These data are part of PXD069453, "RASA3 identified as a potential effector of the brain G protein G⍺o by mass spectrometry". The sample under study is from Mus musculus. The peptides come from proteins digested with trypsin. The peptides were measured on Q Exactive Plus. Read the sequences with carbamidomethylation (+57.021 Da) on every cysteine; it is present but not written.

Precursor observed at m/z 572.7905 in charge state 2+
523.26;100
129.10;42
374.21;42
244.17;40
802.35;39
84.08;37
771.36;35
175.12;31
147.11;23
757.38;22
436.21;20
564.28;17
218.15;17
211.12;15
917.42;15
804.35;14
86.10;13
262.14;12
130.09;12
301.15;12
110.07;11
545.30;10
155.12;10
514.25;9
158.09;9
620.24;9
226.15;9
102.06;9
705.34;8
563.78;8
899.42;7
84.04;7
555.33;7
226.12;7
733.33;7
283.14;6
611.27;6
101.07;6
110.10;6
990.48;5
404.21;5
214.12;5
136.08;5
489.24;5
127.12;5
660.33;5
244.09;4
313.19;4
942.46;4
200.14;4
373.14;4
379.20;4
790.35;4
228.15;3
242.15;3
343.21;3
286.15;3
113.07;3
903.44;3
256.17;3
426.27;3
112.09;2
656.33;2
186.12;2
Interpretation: ARLGEEDAGAR
P(correct): 99%
Modified residues: none | Explained intensity: 29% | Cleavages seen: 6 of 10 | Taxon: Mus musculus
Fragment assignments: y1 (175.12); y4 (374.21); y5 (489.24); y8 (804.35); y9 (917.42); b2 (228.15); b6 (656.33); b7 (771.36); b9 (899.42); y1-NH3 (158.09); y3-NH3 (286.15); b2-NH3 (211.12); prec-H2O++ (563.78); internal DAG (244.09); internal EDAG (373.14); immonium E-H2O (84.04); immonium L/I (86.10); immonium E (102.06); immonium R-NH3 (112.09)